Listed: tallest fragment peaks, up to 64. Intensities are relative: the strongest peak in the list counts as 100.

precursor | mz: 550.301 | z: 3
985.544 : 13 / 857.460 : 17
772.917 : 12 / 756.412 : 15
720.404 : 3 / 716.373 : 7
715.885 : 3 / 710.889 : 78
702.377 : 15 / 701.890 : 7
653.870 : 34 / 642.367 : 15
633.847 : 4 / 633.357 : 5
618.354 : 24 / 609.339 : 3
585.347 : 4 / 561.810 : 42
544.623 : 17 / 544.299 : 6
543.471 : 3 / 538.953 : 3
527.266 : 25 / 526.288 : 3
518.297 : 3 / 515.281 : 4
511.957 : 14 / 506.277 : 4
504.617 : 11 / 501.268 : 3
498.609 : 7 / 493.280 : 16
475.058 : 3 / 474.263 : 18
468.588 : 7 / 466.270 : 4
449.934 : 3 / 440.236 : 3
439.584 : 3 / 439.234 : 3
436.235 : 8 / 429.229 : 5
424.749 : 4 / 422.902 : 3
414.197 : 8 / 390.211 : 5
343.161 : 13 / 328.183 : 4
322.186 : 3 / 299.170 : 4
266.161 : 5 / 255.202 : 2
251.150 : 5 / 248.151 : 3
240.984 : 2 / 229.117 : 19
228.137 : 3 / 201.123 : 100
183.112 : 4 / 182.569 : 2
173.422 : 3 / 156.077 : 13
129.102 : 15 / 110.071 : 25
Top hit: DLNALHKTTKSQRH (prob. 0.99)
Modified residues: none
Molecular formula: C69H117N25O22
Share of listed intensity explained: 77%
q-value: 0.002
Source protein: Semenogelin-1 (SEMG1, P04279)
Residues: 86-99
Taxon: Homo sapiens
Fragment assignments: immonium H 110.071; y1 156.077; a2 201.123; b2 229.117; internal-LH 251.150; internal-HK 266.161; internal-LNA 299.170; internal-ALH 322.186; y5²⁺ 328.183; b3 343.161; b4 414.197; y7²⁺ 429.229; y3 440.236; y12³⁺ 474.263; y8²⁺ 493.280; y13³⁺ 511.957; y4 527.266; precursor-H2O³⁺ 544.299; precursor-NH3³⁺ 544.623; b10²⁺ 561.810; y10-H2O²⁺ 609.339; y10²⁺ 618.354; y11²⁺ 653.870; y12-H2O²⁺ 701.890; y12-NH3²⁺ 702.377; y12²⁺ 710.889; y6 756.412; y7 857.460; y8 985.544

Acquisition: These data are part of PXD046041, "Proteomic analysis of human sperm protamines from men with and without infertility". Sampled organism(s): Homo sapiens. The sample: material: sperm; extract: acid-extracted protamines, gel bands of protamine 1 and 2. enzyme=chymotrypsin. The data come from Orbitrap Fusion Lumos.